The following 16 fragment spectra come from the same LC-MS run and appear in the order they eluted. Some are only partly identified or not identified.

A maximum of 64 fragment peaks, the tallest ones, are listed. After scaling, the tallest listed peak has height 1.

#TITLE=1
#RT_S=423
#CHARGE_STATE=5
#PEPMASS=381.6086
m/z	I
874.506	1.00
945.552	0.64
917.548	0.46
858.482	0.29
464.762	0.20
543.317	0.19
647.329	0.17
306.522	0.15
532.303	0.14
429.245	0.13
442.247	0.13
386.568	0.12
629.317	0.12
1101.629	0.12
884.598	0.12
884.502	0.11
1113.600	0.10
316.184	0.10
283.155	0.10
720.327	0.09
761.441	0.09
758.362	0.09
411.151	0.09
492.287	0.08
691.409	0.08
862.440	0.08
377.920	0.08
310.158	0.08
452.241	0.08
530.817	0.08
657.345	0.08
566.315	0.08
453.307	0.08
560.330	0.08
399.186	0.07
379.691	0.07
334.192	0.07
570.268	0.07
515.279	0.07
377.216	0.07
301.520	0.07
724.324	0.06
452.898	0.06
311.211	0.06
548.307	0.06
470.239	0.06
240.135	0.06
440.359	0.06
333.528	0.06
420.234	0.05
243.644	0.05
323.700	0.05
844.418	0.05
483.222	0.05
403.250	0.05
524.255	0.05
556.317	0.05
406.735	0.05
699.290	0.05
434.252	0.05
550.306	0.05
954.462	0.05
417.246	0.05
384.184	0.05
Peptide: RRPRPPNAPSQDGKEAK
Match confidence: good
Modified residues: none
Chemical formula: C79H134N30O25
Backbone bonds with an ion: 6 of 16
Order not fixed by the main ion series: R1-N7, G13-K17
Peak annotations: {"323.70": "b5-NH3++", "377.22": "b10+++", "379.69": "y7-NH3++", "384.18": "int. APSQ", "429.25": "b7-NH3++", "464.76": "b8-NH3++", "515.28": "y5-NH3", "532.30": "y5", "556.32": "b10-H2O++", "629.32": "y6-H2O", "647.33": "y6", "758.36": "y7-NH3", "844.42": "y8-H2O", "862.44": "y8", "874.51": "b7", "917.55": "a8", "945.55": "b8"}

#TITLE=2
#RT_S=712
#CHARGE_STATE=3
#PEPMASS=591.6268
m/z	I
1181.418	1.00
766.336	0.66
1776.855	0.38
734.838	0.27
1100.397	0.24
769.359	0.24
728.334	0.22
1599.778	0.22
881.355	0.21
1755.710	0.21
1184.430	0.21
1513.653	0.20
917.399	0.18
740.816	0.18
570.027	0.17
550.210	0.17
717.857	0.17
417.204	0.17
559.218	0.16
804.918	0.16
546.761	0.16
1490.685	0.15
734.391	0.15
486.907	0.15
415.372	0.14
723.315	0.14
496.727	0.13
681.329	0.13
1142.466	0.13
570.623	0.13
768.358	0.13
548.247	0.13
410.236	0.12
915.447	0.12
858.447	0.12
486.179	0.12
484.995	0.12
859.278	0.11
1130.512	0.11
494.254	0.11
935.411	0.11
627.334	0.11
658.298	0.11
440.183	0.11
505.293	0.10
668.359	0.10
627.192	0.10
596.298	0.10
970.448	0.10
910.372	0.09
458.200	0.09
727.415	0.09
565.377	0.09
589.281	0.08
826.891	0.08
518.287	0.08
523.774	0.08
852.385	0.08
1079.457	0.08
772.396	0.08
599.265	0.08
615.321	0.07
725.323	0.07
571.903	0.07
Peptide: LKSEGETIM[Oxidation]SSSM[Oxidation]GKR
Match confidence: good
Modified residues: oxidation on M9 and oxidation on M13
Chemical formula: C70H125N21O28S2
Backbone bonds with an ion: 5 of 15
Order not fixed by the main ion series: L1-K2, S3-E4, G5-I8, S11-R16
Peak annotations: {"458.20": "y8++", "546.76": "b10++", "658.30": "y12++", "681.33": "y6", "728.33": "b7-NH3", "766.34": "y14++", "768.36": "y7", "858.45": "b8", "1513.65": "y14-H2O"}

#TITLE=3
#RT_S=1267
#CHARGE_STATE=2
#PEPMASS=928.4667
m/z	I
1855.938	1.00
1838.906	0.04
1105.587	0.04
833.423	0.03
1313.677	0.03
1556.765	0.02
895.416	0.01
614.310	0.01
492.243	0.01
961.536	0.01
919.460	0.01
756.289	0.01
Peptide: AVETAAAHGSKPNVYANR
Match confidence: good
Modified residues: none
Chemical formula: C79H126N26O26
Backbone bonds with an ion: 6 of 17
Order not fixed by the main ion series: A1-E3, T4-A6, G9-S10, P12-R18
Peak annotations: {"614.31": "b7", "833.42": "y7", "895.42": "b10", "919.46": "parent-H2O++", "961.54": "y8", "1105.59": "y10", "1313.68": "y12", "1556.77": "y15", "1855.94": "parent"}

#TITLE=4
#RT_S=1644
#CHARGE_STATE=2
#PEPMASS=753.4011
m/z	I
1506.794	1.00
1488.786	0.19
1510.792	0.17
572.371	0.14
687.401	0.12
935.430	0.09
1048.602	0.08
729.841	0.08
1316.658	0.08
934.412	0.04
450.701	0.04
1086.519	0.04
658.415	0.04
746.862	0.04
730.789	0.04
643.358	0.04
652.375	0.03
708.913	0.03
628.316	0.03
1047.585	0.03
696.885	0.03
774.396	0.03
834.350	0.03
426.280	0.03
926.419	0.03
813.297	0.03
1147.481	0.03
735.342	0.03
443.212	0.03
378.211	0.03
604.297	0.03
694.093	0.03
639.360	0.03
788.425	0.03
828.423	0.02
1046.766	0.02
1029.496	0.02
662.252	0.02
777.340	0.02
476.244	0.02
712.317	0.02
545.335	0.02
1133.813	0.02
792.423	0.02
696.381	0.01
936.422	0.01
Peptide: DSQKNFVDPVTKK
Match confidence: good
Modified residues: none
Chemical formula: C66H108N18O22
Backbone bonds with an ion: 4 of 12
Order not fixed by the main ion series: D1-S2, Q3-K4, N5-V7, P9-K13
Peak annotations: {"572.37": "y5", "643.36": "y11-H2O++", "652.38": "y11++", "687.40": "y6", "934.41": "b8", "1047.59": "y9"}

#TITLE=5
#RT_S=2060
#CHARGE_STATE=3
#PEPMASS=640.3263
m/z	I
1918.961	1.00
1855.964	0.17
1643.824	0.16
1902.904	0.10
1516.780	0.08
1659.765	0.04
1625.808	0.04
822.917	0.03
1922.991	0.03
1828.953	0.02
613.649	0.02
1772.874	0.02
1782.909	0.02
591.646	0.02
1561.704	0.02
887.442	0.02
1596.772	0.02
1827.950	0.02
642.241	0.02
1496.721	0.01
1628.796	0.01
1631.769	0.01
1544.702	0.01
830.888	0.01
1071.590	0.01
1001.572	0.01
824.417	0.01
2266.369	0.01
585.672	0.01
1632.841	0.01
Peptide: M[Oxidation]KQSNNEANLREEVLK
Match confidence: tentative
Peak annotations: {"1625.81": "y14-H2O", "1643.82": "y14", "1659.77": "b14", "1772.87": "b15", "1918.96": "parent"}

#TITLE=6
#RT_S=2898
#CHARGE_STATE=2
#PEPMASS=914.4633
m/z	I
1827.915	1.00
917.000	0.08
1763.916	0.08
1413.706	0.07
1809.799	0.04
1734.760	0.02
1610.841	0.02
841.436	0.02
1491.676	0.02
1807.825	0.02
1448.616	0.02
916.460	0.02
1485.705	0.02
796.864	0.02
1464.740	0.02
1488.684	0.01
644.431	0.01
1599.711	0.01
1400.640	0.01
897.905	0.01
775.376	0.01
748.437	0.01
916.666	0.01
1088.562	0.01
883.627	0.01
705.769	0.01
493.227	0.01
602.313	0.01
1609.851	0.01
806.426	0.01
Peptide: M[Oxidation]APVPLDDSNRPASLTK
Match confidence: good
Modified residues: oxidation on M1
Chemical formula: C77H130N22O27S
Backbone bonds with an ion: 4 of 16
Order not fixed by the main ion series: M1-A2, P3-V4, P5-L6, D8-K17
Peak annotations: {"602.31": "y11++", "1088.56": "y10", "1413.71": "y13", "1609.85": "y15", "1827.92": "parent"}

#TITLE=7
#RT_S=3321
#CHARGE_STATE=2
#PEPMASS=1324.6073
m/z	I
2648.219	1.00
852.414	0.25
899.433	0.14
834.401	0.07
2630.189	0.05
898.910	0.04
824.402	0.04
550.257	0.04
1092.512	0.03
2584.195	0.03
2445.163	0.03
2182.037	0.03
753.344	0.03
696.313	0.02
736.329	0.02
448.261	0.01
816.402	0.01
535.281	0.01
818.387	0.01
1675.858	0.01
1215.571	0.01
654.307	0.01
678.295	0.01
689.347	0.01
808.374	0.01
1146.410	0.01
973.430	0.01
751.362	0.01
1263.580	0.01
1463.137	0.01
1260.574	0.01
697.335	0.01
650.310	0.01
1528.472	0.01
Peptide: TTTYTQGVPPSQGDLEYQM[Oxidation]STTAR
Match confidence: good
Modified residues: oxidation on M19
Chemical formula: C111H174N30O43S
Backbone bonds with an ion: 7 of 23
Order not fixed by the main ion series: T1-Y4, T5-Q6, P9-D14, L15-E16, Y17-M19, S20-R24
Peak annotations: {"535.28": "y5", "550.26": "b5-H2O", "696.31": "b6", "736.33": "b7-NH3", "753.34": "b7", "834.40": "b8-H2O", "852.41": "b8", "898.91": "y16++", "973.43": "y8", "1215.57": "y10", "2182.04": "y20", "2648.22": "parent"}

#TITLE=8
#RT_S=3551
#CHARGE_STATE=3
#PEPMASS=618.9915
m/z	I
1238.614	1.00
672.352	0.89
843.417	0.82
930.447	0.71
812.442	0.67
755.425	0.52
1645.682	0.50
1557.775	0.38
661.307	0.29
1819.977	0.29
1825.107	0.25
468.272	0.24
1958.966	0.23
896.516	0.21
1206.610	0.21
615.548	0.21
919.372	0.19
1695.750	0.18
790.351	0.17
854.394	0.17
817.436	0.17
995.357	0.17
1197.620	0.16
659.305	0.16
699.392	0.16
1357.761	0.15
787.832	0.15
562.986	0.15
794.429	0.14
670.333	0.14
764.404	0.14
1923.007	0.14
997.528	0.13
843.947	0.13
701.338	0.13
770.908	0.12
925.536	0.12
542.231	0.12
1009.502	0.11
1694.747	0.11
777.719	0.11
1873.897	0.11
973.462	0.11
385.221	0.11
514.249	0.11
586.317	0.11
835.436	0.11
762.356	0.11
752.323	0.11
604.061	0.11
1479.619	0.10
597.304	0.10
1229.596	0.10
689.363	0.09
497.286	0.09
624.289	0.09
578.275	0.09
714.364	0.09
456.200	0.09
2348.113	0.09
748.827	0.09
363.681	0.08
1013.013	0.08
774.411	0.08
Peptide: LKTSPVEGLSGNPADLEK
Match confidence: good
Modified residues: none
Chemical formula: C80H135N21O29
Backbone bonds with an ion: 6 of 17
Order not fixed by the main ion series: L1-V6, G11-N12, P13-K18
Peak annotations: {"672.35": "y6", "755.43": "b7", "794.43": "b8-H2O", "812.44": "b8", "843.42": "y8", "925.54": "b9", "930.45": "y9", "1229.60": "y12"}

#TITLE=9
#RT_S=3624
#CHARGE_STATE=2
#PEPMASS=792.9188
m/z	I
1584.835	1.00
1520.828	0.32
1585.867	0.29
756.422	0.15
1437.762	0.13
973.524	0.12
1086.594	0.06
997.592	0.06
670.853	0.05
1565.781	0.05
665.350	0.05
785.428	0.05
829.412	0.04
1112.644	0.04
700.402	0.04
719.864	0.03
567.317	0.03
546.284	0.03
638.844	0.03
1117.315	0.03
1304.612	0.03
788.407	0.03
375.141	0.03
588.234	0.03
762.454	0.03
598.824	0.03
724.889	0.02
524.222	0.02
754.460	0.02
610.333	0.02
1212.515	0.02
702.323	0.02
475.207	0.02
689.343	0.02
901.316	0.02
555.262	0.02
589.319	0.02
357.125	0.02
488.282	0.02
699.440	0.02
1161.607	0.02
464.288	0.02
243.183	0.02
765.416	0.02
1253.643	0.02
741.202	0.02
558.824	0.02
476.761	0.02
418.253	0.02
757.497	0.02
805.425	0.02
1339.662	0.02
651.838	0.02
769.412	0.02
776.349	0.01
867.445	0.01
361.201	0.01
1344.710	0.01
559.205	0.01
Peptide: M[Oxidation]PEVDLKGPQIDVK
Match confidence: good
Modified residues: oxidation on M1
Chemical formula: C69H117N17O23S
Backbone bonds with an ion: 6 of 13
Order not fixed by the main ion series: M1-V4, L6-K7, G8-I11
Peak annotations: {"361.20": "y3", "588.23": "b5", "719.86": "b13++", "756.42": "y7", "765.42": "b7-CH4SO", "829.41": "b7", "997.59": "y9", "1112.64": "y10", "1339.66": "b12", "1584.84": "parent"}

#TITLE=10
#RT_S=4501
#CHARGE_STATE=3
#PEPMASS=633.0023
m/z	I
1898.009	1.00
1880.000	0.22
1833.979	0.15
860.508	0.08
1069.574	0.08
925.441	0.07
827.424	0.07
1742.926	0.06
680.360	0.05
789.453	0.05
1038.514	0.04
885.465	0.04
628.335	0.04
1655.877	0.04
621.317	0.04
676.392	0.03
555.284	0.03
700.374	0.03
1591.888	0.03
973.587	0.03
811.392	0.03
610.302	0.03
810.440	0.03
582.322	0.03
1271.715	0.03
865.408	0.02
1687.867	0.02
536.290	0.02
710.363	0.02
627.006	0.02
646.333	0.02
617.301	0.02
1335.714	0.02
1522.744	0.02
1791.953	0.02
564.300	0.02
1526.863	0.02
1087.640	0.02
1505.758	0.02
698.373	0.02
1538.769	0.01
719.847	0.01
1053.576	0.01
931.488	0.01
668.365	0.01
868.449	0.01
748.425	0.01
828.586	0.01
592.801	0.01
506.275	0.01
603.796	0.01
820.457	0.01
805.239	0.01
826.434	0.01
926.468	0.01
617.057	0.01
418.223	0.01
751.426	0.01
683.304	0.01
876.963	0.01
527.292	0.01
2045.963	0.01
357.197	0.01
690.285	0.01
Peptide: EQIMVLNNKFASFIDK
Match confidence: good
Modified residues: none
Chemical formula: C86H137N21O25S
Backbone bonds with an ion: 6 of 15
Order not fixed by the main ion series: E1-Q2, I3-M4, V5-N7, N8-K9, A11-F13, I14-K16
Peak annotations: {"627.01": "parent-H2O+++", "680.36": "y6", "698.37": "y12++", "811.39": "b7-NH3", "820.46": "y14++", "827.42": "y7", "925.44": "b8-NH3", "1069.57": "y9", "1505.76": "b13-NH3", "1522.74": "b13"}

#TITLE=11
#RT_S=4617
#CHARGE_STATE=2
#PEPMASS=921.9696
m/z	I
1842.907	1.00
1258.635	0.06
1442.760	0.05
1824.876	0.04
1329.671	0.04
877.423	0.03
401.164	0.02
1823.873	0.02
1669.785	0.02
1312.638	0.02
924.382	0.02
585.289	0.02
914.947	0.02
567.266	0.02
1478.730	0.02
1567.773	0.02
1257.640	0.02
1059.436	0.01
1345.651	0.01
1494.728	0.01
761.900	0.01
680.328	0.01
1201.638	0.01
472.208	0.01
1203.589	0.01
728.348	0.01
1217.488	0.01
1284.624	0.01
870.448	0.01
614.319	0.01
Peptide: GDLDIAGPNLEGDFKGPK
Match confidence: tentative
Peak annotations: {"401.16": "b4", "567.27": "b6-H2O", "585.29": "b6", "1258.64": "y12", "1312.64": "y13-NH3", "1329.67": "y13", "1442.76": "y14", "1842.91": "parent"}

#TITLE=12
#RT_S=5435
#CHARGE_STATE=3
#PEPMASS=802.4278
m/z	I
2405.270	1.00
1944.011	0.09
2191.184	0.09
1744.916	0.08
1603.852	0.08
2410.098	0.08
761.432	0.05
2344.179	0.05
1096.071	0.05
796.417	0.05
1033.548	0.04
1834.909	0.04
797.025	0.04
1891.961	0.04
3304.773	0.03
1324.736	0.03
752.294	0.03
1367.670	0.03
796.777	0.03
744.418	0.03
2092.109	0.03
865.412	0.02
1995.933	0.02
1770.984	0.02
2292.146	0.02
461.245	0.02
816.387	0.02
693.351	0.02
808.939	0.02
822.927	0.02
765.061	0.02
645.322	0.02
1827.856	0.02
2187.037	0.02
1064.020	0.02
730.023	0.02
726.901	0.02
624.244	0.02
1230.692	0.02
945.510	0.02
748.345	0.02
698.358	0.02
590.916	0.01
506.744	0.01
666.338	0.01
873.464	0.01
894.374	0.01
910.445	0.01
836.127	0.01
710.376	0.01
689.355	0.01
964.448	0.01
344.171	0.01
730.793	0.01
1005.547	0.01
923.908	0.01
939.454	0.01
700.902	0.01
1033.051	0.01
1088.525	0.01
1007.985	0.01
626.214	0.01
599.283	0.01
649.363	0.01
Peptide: LTVM[Oxidation]SLQESGLKVNQPASFAIR
Match confidence: good
Modified residues: oxidation on M4
Chemical formula: C105H177N29O33S
Backbone bonds with an ion: 9 of 21
Order not fixed by the main ion series: L1-T2, S5-L6, G10-L11, K12-Q15, P16-R22
Peak annotations: {"461.25": "b4", "700.90": "y13++", "744.42": "y14++", "761.43": "y7", "796.42": "parent-H2O+++", "808.94": "y15++", "822.93": "b15++", "1096.07": "y20++", "1230.69": "y11", "1744.92": "y16", "2092.11": "y19", "2191.18": "y20", "2405.27": "parent"}

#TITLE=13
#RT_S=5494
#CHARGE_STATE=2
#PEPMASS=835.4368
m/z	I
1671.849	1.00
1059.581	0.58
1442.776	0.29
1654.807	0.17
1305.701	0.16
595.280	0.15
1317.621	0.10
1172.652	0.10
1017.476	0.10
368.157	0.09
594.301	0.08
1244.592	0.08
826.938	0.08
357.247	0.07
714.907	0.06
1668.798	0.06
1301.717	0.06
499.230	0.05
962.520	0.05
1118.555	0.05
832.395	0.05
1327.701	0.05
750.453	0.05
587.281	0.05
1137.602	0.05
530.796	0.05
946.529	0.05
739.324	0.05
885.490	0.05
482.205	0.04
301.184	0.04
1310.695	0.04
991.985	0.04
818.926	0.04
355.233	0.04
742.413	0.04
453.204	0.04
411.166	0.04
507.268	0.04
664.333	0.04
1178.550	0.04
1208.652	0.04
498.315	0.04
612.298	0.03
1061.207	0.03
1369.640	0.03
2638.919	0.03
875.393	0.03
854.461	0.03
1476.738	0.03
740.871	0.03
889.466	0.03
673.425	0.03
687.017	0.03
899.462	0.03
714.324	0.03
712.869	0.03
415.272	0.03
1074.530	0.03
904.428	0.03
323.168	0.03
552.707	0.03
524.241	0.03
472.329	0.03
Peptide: QLIAQVM[Oxidation]LYSQGFR
Match confidence: good
Modified residues: oxidation on M7
Chemical formula: C75H120N20O21S
Backbone bonds with an ion: 5 of 13
Order not fixed by the main ion series: Q1-I3, Q5-V6, M7-Y9, Q11-R14
Peak annotations: {"355.23": "b3", "507.27": "y4", "594.30": "y5", "826.94": "parent-NH3++", "1017.48": "y8", "1244.59": "y10"}

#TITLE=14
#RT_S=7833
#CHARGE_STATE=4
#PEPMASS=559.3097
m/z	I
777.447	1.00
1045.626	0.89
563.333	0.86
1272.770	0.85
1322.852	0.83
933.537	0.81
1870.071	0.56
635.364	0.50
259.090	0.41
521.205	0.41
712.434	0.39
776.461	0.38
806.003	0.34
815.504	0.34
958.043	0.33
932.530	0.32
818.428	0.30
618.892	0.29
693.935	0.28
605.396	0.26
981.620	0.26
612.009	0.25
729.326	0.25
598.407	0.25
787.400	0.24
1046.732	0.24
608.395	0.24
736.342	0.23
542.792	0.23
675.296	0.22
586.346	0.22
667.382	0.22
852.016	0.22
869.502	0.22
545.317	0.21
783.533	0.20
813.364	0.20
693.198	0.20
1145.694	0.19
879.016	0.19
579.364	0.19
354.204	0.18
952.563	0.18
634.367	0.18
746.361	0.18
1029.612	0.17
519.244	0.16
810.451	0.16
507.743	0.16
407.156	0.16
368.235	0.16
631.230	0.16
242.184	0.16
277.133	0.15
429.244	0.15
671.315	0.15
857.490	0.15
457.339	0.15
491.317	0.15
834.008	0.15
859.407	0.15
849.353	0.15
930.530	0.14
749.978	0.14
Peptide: SENFEELLKVLGVNVM[Oxidation]LRK
Match confidence: good
Modified residues: oxidation on M16
Chemical formula: C99H168N26O30S
Backbone bonds with an ion: 8 of 18
Order not fixed by the main ion series: S1-N3, K9-V10, G12-V15, M16-K19
Peak annotations: {"519.24": "int. FEEL", "545.32": "y4-H2O", "563.33": "y4", "586.35": "y15+++", "635.36": "y16+++", "749.98": "y13++", "849.35": "b7", "879.02": "y15++", "932.53": "y8", "952.56": "y16++", "981.62": "y9-CH4SO", "1045.63": "y9", "1272.77": "y11"}

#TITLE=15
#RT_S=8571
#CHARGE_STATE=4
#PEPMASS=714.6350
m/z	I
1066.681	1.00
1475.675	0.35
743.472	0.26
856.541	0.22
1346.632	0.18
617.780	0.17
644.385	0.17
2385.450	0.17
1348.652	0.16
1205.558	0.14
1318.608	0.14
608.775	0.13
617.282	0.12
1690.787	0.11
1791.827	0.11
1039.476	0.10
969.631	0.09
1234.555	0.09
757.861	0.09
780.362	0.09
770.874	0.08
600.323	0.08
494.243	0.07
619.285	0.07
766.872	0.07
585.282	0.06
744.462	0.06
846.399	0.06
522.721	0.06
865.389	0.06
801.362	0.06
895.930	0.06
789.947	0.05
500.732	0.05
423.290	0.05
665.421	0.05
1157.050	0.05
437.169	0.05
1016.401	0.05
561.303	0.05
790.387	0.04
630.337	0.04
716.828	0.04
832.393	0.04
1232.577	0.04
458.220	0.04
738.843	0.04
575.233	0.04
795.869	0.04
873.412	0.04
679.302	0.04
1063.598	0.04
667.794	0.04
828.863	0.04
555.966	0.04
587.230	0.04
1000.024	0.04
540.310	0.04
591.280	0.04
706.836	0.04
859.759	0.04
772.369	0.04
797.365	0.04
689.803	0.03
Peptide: KAVM[Oxidation]DHVSDSFLETNVPLLVLIEAAK
Match confidence: good
Modified residues: oxidation on M4
Chemical formula: C128H211N31O40S
Backbone bonds with an ion: 9 of 25
Order not fixed by the main ion series: K1-F11, T14-N15, L21-K26
Peak annotations: {"458.22": "int. LETN", "608.78": "b11-NH3++", "617.28": "b11++", "617.78": "b11++ iso1", "644.39": "y6", "743.47": "y7", "780.36": "b7-NH3", "856.54": "y8", "969.63": "y9", "1066.68": "y10", "1346.63": "b12", "1475.68": "b13", "1690.79": "b15"}

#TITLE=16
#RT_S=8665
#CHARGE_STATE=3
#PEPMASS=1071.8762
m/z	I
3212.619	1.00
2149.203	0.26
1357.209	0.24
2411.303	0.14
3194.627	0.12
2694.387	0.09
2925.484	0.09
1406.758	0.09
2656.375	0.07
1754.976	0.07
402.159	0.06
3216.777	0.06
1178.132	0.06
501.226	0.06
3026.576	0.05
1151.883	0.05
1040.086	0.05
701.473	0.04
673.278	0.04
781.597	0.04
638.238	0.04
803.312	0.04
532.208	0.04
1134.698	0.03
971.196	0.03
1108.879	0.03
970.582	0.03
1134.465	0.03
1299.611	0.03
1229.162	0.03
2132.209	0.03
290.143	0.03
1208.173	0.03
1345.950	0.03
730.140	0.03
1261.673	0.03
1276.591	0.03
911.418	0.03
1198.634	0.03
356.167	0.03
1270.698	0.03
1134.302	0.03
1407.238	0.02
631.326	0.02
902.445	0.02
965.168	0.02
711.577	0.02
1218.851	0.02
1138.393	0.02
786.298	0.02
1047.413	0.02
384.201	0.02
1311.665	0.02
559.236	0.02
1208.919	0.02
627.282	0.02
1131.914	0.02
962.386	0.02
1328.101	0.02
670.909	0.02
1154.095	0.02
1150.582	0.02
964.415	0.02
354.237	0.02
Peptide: DATNVGDEGGFAPNILENKEGLELLKTAIGK
Match confidence: tentative
Peak annotations: {"402.16": "b4", "501.23": "b5", "673.28": "b7", "1134.47": "b12", "1357.21": "y26++", "1406.76": "y27++", "2656.38": "y25"}

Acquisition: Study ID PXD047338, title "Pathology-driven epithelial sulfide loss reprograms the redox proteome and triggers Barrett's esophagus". The sample derives from Homo sapiens. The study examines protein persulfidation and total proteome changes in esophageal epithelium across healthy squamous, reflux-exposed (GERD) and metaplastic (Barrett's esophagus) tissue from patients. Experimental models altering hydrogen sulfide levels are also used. Sample conditions: material: esophageal biopsy. Peptides were produced with trypsin as the protease. Spectra were acquired on timsTOF Pro 2.